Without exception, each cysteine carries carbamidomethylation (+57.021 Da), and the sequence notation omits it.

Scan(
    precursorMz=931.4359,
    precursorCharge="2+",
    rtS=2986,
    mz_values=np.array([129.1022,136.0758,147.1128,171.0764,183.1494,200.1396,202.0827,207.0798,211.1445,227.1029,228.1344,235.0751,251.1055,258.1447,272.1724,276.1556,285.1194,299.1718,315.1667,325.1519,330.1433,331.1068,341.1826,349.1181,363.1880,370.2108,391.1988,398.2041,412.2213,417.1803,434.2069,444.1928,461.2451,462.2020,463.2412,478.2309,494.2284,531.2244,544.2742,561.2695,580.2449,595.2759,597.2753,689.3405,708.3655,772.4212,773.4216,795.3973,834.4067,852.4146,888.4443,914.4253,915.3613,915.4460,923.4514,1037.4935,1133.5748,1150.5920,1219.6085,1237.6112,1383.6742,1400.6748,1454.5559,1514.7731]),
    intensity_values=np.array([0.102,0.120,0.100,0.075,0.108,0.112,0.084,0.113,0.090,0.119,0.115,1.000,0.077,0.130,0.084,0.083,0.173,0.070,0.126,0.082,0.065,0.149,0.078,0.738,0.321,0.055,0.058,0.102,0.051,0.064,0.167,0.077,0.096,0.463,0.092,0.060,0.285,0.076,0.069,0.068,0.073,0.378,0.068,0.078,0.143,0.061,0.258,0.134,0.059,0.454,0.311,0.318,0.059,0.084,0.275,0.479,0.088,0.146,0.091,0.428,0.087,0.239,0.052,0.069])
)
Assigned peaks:
147.1128 y(1)+
276.1556 y(2)+
363.1880 y(3)+
494.2284 y(4)+
595.2759 y(5)+
708.3655 y(6)+
795.3973 y(7)+
852.4146 y(8)+
923.4514 y(9)+
1037.4935 y(10)+
1237.6112 y(12)+
1400.6748 y(13)+
235.0751 b(2)+
349.1181 b(3)+
462.2020 b(4)+
129.1022 y(1)-H2O+
258.1447 y(2)-H2O+
834.4067 y(8)-H2O+
1219.6085 y(12)-H2O+
171.0764 b(2)-CH4SO+
285.1194 b(3)-CH4SO+
331.1068 b(3)-H2O+
398.2041 b(4)-CH4SO+
444.1928 b(4)-H2O+
561.2695 b(5)-CH4SO+
207.0798 a(2)+
434.2069 a(4)+
200.1396 internal NL-CO
202.0827 internal SN
228.1344 internal NL
251.1055 internal YS
299.1718 internal LNA
315.1667 internal SNL
330.1433 internal NAGS
391.1988 internal NLY
478.2309 internal SNLY
136.0758 immonium Y
Candidate sequences:
  M[Oxidation]SNLYSLNAGSLTMSEK - 0.99
Calculated mass: 1860.8598 Da
Share of listed intensity explained: 73%
Protein match: UTP--glucose-1-phosphate uridylyltransferase (UGP2, Q16851)
Location: 405-421
Protein's organism: Homo sapiens

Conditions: Derived from Homo sapiens. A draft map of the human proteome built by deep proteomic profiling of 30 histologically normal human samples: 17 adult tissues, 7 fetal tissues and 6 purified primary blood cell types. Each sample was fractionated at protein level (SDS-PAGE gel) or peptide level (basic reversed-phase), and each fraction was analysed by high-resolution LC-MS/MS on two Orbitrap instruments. Sample details: clinical group: histologically normal; time: adult; material: monocytes; extract: basic reversed-phase peptide fractionation; method: basic reversed-phase fractionation, LTQ Orbitrap Elite; fraction: 21. Which fragmentation method? HCD.